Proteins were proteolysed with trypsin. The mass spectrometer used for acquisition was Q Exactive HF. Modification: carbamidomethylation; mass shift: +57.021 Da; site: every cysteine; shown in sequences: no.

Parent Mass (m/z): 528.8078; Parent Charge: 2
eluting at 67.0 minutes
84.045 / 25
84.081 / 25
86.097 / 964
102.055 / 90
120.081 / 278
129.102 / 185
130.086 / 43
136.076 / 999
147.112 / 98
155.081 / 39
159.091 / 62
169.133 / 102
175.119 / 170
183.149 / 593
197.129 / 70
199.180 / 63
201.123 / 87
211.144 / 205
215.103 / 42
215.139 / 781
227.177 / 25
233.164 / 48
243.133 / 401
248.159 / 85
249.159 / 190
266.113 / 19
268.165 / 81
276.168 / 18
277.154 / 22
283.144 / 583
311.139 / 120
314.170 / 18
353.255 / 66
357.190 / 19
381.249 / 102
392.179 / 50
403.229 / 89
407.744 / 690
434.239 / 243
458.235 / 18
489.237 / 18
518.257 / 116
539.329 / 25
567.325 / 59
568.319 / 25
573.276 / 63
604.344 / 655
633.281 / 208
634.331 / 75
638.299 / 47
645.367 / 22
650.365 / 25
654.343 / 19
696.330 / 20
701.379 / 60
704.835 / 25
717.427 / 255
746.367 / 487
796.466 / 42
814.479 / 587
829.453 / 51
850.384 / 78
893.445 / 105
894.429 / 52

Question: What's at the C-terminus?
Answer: Lysine (K)

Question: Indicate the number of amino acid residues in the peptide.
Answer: The peptide has 9 residues.

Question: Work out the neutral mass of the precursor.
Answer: Take the m/z, subtract 1.00728, multiply what remains by 2, and you get 1055.601 Da.

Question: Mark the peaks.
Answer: 147.11: y(1)+, 248.16: y(2)+, 434.24: y(3)+, 604.34: y(5)+, 717.43: y(6)+, 814.48: y(7)+, 407.74: y(7)++, 243.13: b(2)+, 129.10: y(1)-H2O+, 130.09: y(1)-NH3+, 796.47: y(7)-H2O+, 215.14: a(2)+, 183.15: internal PI-CO, 211.14: internal PI, 268.17: internal PIG, 357.19: internal GIW, 381.25: internal PIGI, 458.24: internal GIWT, 567.33: internal PIGIW, 84.05: imm. E-H2O, 84.08: imm. K-NH3, 86.10: imm. L/I, 102.06: imm. E, 159.09: imm. W

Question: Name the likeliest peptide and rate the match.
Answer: LEPIGIWTK - 0.99
Likely also present: YFLDDLDR/2 at m/z 528.75, with 175.12: y(1)+, 311.14: b(2)+, 403.23: y(3)+, 518.26: y(4)+, 633.28: y(5)+, 746.37: y(6)+